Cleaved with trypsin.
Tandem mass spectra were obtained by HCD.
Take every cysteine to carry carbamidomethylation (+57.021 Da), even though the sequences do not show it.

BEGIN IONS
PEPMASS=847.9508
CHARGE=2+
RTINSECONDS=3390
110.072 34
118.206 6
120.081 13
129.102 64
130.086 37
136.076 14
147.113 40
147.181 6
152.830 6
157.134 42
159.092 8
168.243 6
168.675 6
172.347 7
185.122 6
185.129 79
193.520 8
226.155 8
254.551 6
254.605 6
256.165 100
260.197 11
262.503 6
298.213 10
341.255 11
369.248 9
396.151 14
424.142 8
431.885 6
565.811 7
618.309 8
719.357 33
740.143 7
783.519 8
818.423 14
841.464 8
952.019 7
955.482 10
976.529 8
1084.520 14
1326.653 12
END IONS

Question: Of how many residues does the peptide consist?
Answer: 15 residues in total.

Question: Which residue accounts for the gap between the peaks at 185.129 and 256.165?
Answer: Observed 71.036, residue mass 71.037, matched to alanine (A).

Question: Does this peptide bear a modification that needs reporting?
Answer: No, none to report.

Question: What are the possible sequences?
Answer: ALAILEEHVTDENLK
Conf.: high, 99%

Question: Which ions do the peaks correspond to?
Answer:
| m/z | ion |
|---|---|
| 256.165 | b3 |
| 185.129 | b2 |
| 129.102 | y1-H2O |
| 157.134 | a2 |
| 147.113 | y1 |
| 130.086 | y1-NH3 |
| 110.072 | imm. H |
| 719.357 | y6 |
| 818.423 | y7 |
| 396.151 | internal-EEH |
| 1084.520 | y9 |
| 1326.653 | y11 |
| 341.255 | a4 |
| 260.197 | y2 |
| 955.482 | y8 |
| 298.213 | internal-LAI |
| 369.248 | b4 |
| 618.309 | y5 |

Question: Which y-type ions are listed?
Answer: y1, y2, y5, y6, y7, y8, y9 and y11.